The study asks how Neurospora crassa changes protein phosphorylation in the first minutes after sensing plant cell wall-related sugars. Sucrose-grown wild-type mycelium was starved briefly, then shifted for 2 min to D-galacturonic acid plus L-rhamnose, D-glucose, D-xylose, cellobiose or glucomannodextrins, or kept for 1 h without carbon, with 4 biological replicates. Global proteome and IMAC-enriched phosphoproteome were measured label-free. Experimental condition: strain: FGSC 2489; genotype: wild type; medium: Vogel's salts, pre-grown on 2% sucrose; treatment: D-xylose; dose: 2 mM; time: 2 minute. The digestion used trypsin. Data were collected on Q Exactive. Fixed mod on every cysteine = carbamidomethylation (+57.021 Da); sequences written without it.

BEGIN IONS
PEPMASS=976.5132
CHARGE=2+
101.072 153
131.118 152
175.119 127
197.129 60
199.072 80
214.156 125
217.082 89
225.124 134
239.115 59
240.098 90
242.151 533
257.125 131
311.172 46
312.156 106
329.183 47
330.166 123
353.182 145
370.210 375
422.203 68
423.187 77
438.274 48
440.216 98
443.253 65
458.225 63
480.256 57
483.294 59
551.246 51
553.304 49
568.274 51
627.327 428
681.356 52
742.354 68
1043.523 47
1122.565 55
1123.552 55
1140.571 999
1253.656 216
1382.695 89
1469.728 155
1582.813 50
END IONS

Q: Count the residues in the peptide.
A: The peptide has 17 residues.

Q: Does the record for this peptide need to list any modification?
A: No, nothing to report.

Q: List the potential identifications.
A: LQQLSELPTTVDFAAYR
Confidence: almost certain, 99%

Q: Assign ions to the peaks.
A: 175.119 [y1+]; 480.256 [y4+]; 627.327 [y5+]; 742.354 [y6+]; 1043.523 [y9+]; 1140.571 [y10+]; 1253.656 [y11+]; 1382.695 [y12+]; 1469.728 [y13+]; 1582.813 [y14+]; 242.151 [b2+]; 370.210 [b3+]; 483.294 [b4+]; 1122.565 [y10-H2O+]; 1123.552 [y10-NH3+]; 225.124 [b2-NH3+]; 353.182 [b3-NH3+]; 553.304 [b5-NH3+]; 681.356 [b6-H2O+]; 214.156 [a2+]; 199.072 [int SE-H2O]; 217.082 [int SE]; 257.125 [int QQ]; 311.172 [int QLS-H2O]; 312.156 [int LSE-H2O]; 329.183 [int QLS]; 330.166 [int LSE]; 443.253 [int LSEL]; 458.225 [int QLSE]; 101.072 [immonium Q]

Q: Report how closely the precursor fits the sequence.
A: Calculation gives m/z 976.5098, hence an error of +3.5 ppm.